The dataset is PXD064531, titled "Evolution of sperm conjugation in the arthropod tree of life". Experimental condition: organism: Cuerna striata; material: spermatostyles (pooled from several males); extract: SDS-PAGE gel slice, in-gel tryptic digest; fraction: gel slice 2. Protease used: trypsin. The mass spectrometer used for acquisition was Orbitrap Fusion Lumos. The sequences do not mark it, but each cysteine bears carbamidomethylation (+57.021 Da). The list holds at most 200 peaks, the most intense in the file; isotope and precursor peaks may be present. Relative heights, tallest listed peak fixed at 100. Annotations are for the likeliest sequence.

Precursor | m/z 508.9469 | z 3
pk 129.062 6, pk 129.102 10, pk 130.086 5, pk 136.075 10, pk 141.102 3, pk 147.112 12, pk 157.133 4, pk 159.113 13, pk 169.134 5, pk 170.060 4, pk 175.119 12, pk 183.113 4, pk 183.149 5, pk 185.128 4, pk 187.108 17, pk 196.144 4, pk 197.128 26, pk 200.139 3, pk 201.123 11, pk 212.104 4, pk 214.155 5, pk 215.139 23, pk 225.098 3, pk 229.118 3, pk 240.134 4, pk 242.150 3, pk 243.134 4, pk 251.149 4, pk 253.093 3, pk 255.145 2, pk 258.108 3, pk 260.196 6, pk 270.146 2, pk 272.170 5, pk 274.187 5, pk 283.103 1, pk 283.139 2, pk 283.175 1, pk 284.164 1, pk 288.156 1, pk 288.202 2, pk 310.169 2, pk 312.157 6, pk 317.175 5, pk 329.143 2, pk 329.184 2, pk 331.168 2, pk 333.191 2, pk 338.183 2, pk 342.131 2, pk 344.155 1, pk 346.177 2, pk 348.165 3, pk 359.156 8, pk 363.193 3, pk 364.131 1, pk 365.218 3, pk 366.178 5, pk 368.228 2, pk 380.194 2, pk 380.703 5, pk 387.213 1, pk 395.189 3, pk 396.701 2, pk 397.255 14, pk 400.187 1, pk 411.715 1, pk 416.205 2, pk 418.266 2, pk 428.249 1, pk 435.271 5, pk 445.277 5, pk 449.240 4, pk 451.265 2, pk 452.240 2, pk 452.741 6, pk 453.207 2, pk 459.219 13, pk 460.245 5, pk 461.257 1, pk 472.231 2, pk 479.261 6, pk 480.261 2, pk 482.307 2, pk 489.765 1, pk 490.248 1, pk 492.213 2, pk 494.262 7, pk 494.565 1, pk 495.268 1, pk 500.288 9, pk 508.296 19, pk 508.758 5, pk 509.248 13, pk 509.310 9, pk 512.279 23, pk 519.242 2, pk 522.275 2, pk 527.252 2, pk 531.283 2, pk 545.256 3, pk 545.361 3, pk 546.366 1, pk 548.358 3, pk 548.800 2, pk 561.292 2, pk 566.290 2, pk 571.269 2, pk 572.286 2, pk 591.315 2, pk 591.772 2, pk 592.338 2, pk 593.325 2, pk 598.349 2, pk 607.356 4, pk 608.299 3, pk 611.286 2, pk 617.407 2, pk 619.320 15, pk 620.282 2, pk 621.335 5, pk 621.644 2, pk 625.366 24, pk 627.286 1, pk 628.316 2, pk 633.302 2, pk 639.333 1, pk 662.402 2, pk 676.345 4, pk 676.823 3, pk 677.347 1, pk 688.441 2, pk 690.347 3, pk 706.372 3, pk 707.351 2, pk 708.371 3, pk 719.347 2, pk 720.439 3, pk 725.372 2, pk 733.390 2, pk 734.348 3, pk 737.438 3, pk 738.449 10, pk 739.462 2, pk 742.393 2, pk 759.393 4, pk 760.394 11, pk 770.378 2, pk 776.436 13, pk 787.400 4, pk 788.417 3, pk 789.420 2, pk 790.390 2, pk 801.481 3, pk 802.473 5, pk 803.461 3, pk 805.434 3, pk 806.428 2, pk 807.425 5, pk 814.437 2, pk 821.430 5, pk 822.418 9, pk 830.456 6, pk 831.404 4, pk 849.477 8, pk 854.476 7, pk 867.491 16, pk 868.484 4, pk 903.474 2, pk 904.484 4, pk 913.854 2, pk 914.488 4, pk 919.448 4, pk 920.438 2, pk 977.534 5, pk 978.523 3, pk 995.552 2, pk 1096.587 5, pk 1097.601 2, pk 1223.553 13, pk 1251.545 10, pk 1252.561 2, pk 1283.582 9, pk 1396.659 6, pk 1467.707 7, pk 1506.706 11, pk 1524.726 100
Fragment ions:
129.102  y1-H2O+
130.086  y1-NH3+
147.112  y1+
215.139  a2+
243.134  b2+
260.196  y2+
270.146  int(SVT-H2O)
288.156  int(SVT)
312.157  b3-H2O+
329.184  int(VTQ)
359.156  int(TQE)
366.178  int(LN[+0.9840]H)
397.255  y3+
479.261  int(ILN[+0.9840]H)
480.261  int(ILN[+0.9840]H) iso1
489.765  y8-NH3++
512.279  y4+
548.800  y9++
625.366  y5+
738.449  y6+
849.477  y7-H2O+
867.491  y7+
977.534  y8-H2O+
978.523  y8-NH3+
995.552  y8+
1096.587  y9+
Candidate: EISVTQEILN[+0.9840]HIK (firm, 99%)
Chemical formula: C67H113N17O23
Precursor error: -0.4 ppm
Bonds covered: 10 of 12